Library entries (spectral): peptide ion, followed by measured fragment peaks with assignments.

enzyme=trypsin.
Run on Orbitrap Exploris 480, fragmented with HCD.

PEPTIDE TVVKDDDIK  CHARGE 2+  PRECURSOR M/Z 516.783
<pre>
110.071, 0.295
112.087, 0.034
120.081, 0.061
129.102, 1.000 (y1-H2O)
130.086, 0.178 (y1-NH3)
133.043, 0.027
136.076, 0.097
143.118, 0.052
147.113, 0.323 (y1)
156.077, 0.055
158.092, 0.029
169.133, 0.044
171.112, 0.034
173.128, 0.412 (a2)
175.119, 0.217
186.124, 0.030
187.108, 0.042
200.103, 0.044
201.123, 0.220 (b2)
204.134, 0.096
209.103, 0.037
217.136, 0.025
218.150, 0.045
228.171, 0.052
239.114, 0.029
240.134, 0.033
251.151, 0.042
257.124, 0.044
260.197, 0.176 (y2)
275.207, 0.026
285.192, 0.037
288.203, 0.082
294.181, 0.051
300.192, 0.041 (b3)
310.175, 0.026
317.218, 0.041
343.671, 0.031
374.241, 0.037
375.671, 0.027
400.215, 0.027
416.725, 0.035 (y7 2+)
458.209, 0.041
466.722, 0.050
474.182, 0.076 (internal KDDD)
484.262, 0.049
488.262, 0.029
499.321, 0.033
526.252, 0.039
573.250, 0.095
587.267, 0.039 (y5-H2O)
599.290, 0.065
605.277, 0.098 (y5)
641.277, 0.051
686.335, 0.076
726.353, 0.041
733.372, 0.125 (y6)
741.351, 0.037
773.368, 0.083 (b7)
790.350, 0.028
804.340, 0.196
819.372, 0.067
832.443, 0.207 (y7)
932.438, 0.048
934.400, 0.080
</pre>
ID confidence: confident

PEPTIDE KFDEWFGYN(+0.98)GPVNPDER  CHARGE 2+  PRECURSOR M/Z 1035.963
<pre>
120.081, 0.108 (F immonium)
129.102, 0.292
130.086, 0.042
147.113, 0.066
159.092, 0.060 (W immonium)
175.119, 0.171 (y1)
209.104, 0.045
231.149, 0.055
260.197, 0.065
263.103, 0.044 (internal FD)
276.171, 0.059 (b2)
304.162, 0.571 (y2)
359.265, 0.041
373.187, 0.051 (b3-H2O)
391.197, 0.121 (b3)
392.145, 0.063 (internal FDE)
431.156, 0.081 (internal DEW)
465.193, 0.047
492.248, 0.044 (a4)
499.215, 0.060 (y4-NH3)
502.231, 0.050 (b4-H2O)
514.727, 0.062
516.241, 0.309 (y4)
520.243, 0.069 (b4)
525.225, 0.078
564.260, 0.038
578.224, 0.070 (internal FDEW)
588.371, 0.062
626.273, 0.037
630.285, 0.162 (y5)
678.325, 0.122 (a5)
688.309, 0.052 (b5-H2O)
703.400, 0.046
706.320, 0.113 (b5)
825.392, 0.086 (a6)
826.403, 0.147 (y7)
832.442, 0.051
853.387, 0.135 (b6)
866.404, 0.039 (y8-NH3)
879.992, 0.044
883.426, 1.000 (y8)
891.394, 0.047
910.409, 0.047 (b7)
929.378, 0.157
933.489, 0.116
998.454, 0.288 (y9)
1027.452, 0.055 (prec-NH3 2+)
1028.446, 0.208
1044.528, 0.055
1045.503, 0.042
1061.547, 0.068
1073.471, 0.083 (b8)
1127.515, 0.178
1161.517, 0.107 (y10)
1188.500, 0.186 (b9)
1218.539, 0.416 (y11)
1226.586, 0.082
1231.655, 0.087
1262.566, 0.042
1365.608, 0.310 (y12)
1551.689, 0.106 (y13)
1555.683, 0.039 (b13)
1680.723, 0.040 (y14)
1795.756, 0.046 (y15)
</pre>
ID confidence: confident

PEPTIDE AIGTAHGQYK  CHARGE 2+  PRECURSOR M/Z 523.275
<pre>
110.071, 0.158 (H immonium)
120.081, 0.050
129.102, 0.174 (y1-H2O)
130.086, 0.076 (y1-NH3)
131.081, 0.018 (internal GT-CO)
136.076, 0.046 (Y immonium)
147.113, 0.115 (y1)
157.133, 1.000 (a2)
158.092, 0.024 (internal GQ-CO)
159.076, 0.027 (internal GT)
175.119, 0.151
185.129, 0.174 (b2)
186.088, 0.023 (internal GQ)
191.118, 0.018
195.088, 0.014 (internal HG)
209.103, 0.030 (internal AH)
212.103, 0.024
219.113, 0.028
242.150, 0.043 (b3)
269.125, 0.021
287.135, 0.028
305.135, 0.015
305.160, 0.014
310.176, 0.075 (y2)
316.661, 0.061 (y5 2+)
323.147, 0.039 (internal HGQ)
325.188, 0.018 (b4-H2O)
339.178, 0.028
349.161, 0.016
352.180, 0.037 (y6 2+)
367.172, 0.046 (internal GTAH)
393.700, 0.018 (y7-H2O 2+)
394.181, 0.022 (internal AHGQ)
402.704, 0.041 (y7 2+)
420.224, 0.020 (y3-H2O)
421.206, 0.024 (y3-NH3)
422.209, 0.056 (y8-H2O 2+)
424.194, 0.045
431.214, 0.175 (y8 2+)
438.236, 0.022 (y3)
441.221, 0.041 (b9-H2O 2+)
478.751, 0.034 (y9-H2O 2+)
486.209, 0.025 (internal HGQY)
487.757, 0.085 (y9 2+)
495.257, 0.220 (y4)
505.237, 0.041
505.755, 0.029
534.242, 0.025
552.252, 0.123
557.247, 0.022
614.305, 0.018
615.291, 0.014 (y5-NH3)
632.314, 0.219 (y5)
668.314, 0.018
687.322, 0.041
697.303, 0.027
703.352, 0.133 (y6)
715.315, 0.095
733.327, 0.021
736.373, 0.031 (b8)
804.399, 0.065 (y7)
826.387, 0.016
843.410, 0.107 (y8-H2O)
861.421, 0.642 (y8)
</pre>
ID confidence: confident

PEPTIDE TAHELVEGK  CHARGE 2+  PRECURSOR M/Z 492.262
<pre>
110.071, 0.760 (H immonium)
112.087, 0.011
129.102, 0.105 (y1-H2O)
130.086, 0.038 (y1-NH3)
136.076, 0.011
138.066, 0.066
145.097, 0.063 (a2)
147.113, 0.047 (y1)
158.092, 0.012
173.092, 0.015 (b2)
175.119, 0.089
178.134, 0.096
186.124, 0.018 (y2-H2O)
187.108, 0.011 (y2-NH3)
204.134, 0.125 (y2)
206.129, 0.027
209.104, 0.014
216.098, 0.019
223.156, 0.660
230.113, 0.012
239.114, 0.010
243.134, 0.011
251.151, 0.262
267.109, 0.049
271.177, 0.022
288.203, 0.014
290.161, 0.018
292.141, 0.014 (b3-H2O)
310.151, 0.048 (b3)
315.166, 0.044 (y3-H2O)
333.177, 0.036 (y3)
362.182, 0.011 (internal HEL-H2O)
380.192, 0.021 (internal HEL)
406.219, 0.184 (y7 2+)
416.261, 0.021
427.193, 0.016
432.246, 0.021 (y4)
439.193, 0.051 (b4)
441.737, 0.026 (y8 2+)
445.204, 0.021
479.261, 0.022 (internal HELV)
482.769, 0.025
500.281, 0.014
517.308, 0.034
545.328, 0.034 (y5)
552.279, 0.041 (b5)
558.287, 0.019
608.304, 0.027
645.367, 0.050
651.348, 0.021 (b6)
656.362, 0.011 (y6-H2O)
665.326, 0.013
674.371, 0.078 (y6)
688.374, 0.018
714.389, 0.038
715.379, 0.036
732.399, 1.000
780.388, 0.012 (b7)
811.429, 0.035 (y7)
827.473, 0.019
845.483, 0.365
</pre>
ID confidence: confident

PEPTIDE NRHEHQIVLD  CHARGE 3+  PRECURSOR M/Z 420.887
<pre>
110.071, 0.714 (H immonium)
120.081, 0.042
129.102, 0.461
130.086, 0.053
134.045, 0.175 (y1)
136.076, 0.196
147.113, 0.076
156.077, 1.000
173.129, 0.039
175.119, 0.080
201.124, 0.045
213.098, 0.033
235.120, 0.042
247.130, 0.029 (y2)
247.145, 0.070
249.117, 0.032
251.151, 0.052
253.094, 0.054
269.161, 0.227
274.156, 0.029
288.204, 0.029
296.492, 0.058
299.139, 0.031
306.630, 0.048
323.663, 0.044
327.135, 0.035
329.193, 0.031
337.660, 0.068 (b5 2+)
346.174, 0.091
360.167, 0.073
364.144, 0.063
368.120, 0.060
384.190, 0.050
387.691, 0.141
393.178, 0.046 (b6-NH3 2+)
401.689, 0.707 (b6 2+)
411.206, 0.066
411.698, 0.120
435.720, 0.029
442.161, 0.097
443.164, 0.139
444.233, 0.176
458.230, 0.258 (b7 2+)
476.260, 0.067
507.765, 0.036 (b8 2+)
515.187, 0.037
537.252, 0.039 (b4)
541.275, 0.029
547.251, 0.074
548.252, 0.129
554.234, 0.063
563.259, 0.028
571.259, 0.057
572.210, 0.037
579.285, 0.032
605.306, 0.047
612.252, 0.039
674.310, 0.125 (b5)
678.288, 0.035
702.355, 0.116
704.378, 0.029
710.314, 0.037
711.318, 0.210
727.280, 0.121
</pre>
ID confidence: confident